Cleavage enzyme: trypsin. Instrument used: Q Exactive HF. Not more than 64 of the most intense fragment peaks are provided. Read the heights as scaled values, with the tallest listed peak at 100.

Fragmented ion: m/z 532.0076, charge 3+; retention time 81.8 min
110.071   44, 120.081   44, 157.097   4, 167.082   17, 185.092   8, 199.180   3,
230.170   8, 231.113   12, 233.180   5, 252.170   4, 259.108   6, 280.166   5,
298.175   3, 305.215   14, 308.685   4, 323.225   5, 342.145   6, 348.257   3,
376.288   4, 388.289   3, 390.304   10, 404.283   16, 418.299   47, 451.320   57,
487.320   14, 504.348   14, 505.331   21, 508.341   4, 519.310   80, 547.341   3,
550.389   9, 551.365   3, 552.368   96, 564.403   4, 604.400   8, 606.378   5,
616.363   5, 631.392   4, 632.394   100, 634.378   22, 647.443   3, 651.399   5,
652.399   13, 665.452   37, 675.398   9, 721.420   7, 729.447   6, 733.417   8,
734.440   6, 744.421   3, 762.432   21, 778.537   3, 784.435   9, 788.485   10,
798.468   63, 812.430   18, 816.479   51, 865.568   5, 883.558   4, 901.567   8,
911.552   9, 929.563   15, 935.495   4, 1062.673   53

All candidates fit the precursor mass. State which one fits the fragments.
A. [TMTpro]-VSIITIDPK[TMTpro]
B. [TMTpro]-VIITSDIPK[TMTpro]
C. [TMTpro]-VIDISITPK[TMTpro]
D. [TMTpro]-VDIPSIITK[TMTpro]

Final answer: D, [TMTpro]-VDIPSIITK[TMTpro].

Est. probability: 99%
Annotated peaks:
mz,ion
632.39,b3
552.37,y2
519.31,b2
798.47,b5-18
451.32,y1
816.48,b5
665.45,y3
167.08,internal PS-18
404.28,b1
929.56,b6
305.22,tag ion
788.49,a5
911.55,b6-18
604.40,a3
901.57,a6
185.09,internal PS
729.45,b4
865.57,y5
280.17,internal IPS-18
157.10,internal PS-28
376.29,a1
647.44,y3-18
778.54,y4
298.18,internal IPS